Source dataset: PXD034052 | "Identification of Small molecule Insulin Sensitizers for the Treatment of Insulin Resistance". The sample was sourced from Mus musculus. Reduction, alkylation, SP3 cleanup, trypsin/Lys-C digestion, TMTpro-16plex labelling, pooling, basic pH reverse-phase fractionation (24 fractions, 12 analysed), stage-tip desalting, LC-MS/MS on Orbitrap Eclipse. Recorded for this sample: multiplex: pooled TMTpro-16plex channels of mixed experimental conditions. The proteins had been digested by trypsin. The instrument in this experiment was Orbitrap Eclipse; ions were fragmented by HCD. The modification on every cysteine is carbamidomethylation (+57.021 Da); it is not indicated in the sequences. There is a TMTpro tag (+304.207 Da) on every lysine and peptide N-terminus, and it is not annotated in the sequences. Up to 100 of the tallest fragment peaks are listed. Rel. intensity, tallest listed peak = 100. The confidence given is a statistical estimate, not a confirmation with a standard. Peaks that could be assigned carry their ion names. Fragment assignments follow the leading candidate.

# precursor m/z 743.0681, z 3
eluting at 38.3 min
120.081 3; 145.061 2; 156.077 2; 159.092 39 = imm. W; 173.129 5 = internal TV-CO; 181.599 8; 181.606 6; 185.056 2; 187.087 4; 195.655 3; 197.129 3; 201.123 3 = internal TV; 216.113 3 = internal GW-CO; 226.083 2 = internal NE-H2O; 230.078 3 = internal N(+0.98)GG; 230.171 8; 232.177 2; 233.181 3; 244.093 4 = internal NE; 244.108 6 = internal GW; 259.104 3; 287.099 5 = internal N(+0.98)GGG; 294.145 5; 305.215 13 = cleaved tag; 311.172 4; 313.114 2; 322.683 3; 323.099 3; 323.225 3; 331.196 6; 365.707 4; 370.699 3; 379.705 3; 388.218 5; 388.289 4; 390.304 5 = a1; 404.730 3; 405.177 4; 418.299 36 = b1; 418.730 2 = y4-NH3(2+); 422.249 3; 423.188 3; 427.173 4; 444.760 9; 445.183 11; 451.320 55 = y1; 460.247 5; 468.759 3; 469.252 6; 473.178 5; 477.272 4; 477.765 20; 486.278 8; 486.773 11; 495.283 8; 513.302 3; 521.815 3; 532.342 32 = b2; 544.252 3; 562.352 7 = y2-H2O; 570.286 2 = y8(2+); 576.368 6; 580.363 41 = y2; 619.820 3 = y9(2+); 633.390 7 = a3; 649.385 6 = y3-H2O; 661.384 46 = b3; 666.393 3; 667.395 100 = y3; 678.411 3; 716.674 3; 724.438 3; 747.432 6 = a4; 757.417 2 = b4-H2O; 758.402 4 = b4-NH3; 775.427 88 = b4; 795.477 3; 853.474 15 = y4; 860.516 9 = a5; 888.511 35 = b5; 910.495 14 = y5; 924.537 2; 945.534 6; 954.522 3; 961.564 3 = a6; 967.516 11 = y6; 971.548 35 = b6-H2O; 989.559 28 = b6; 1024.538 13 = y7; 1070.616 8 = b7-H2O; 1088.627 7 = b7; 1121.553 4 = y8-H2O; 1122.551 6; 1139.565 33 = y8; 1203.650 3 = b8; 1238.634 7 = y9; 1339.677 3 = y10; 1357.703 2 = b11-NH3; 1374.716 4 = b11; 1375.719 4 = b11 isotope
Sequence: LNENLTVN(+0.98)GGGWSEK
Assignment confidence: 99%
Could also be: none close
Modified residues: deamidation on N8
Precursor error: +2.1 ppm
Matched intensity: 76%
Bond coverage: 14 of 14
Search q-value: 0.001
Species: Mus musculus
Measured neutral mass: 2226.182 Da
Order not fixed by the main ion series: none